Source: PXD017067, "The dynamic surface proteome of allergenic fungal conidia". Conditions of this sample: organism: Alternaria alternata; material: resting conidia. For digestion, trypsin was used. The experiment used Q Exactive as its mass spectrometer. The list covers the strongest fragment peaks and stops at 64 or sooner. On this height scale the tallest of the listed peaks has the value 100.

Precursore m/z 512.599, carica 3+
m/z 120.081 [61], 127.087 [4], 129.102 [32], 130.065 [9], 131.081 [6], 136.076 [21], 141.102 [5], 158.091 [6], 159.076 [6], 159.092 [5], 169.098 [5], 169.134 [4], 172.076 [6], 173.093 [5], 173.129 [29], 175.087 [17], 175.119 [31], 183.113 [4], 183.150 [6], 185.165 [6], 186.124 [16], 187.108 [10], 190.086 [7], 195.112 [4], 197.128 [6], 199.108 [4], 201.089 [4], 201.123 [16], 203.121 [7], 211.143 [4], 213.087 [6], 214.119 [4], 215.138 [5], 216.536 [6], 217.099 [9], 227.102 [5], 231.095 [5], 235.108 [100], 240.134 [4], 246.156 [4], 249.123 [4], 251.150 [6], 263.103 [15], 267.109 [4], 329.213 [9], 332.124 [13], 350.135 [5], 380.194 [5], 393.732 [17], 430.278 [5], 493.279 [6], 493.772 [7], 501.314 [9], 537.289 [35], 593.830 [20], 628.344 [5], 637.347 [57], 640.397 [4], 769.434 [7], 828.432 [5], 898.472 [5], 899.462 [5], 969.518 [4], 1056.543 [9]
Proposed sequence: DFSLSAEERAAIAR (prob. 0.99)
Formula: C65H106N20O23; Share of listed intensity explained: 65%; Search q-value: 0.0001; From protein: Profilin (AA0117_g692, A0A177DVN9); Location: 36-49; Neutral mass: 1534.775 Da; Peptide ends: one end was not made by the enzyme
What each peak is:
- 120.08: imm. F
- 131.08: int. SA-CO
- 158.09: y1-NH3
- 159.08: int. SA
- 173.09: int. AE-CO
- 173.13: int. SL-CO
- 175.12: y1
- 183.11: int. SL-H2O
- 201.09: int. AE
- 201.12: int. SL
- 235.11: a2
- 246.16: y2
- 263.10: b2
- 329.21: y6(2+)
- 332.12: b3-H2O
- 350.14: b3
- 393.73: y7(2+)
- 430.28: y4
- 493.77: y9(2+)
- 501.31: y5
- 537.29: y10(2+)
- 593.83: y11(2+)
- 628.34: y12-H2O(2+)
- 637.35: y12(2+)
- 769.43: y7-NH3
- 898.47: y8-NH3
- 969.52: y9-NH3
- 1056.54: y10-NH3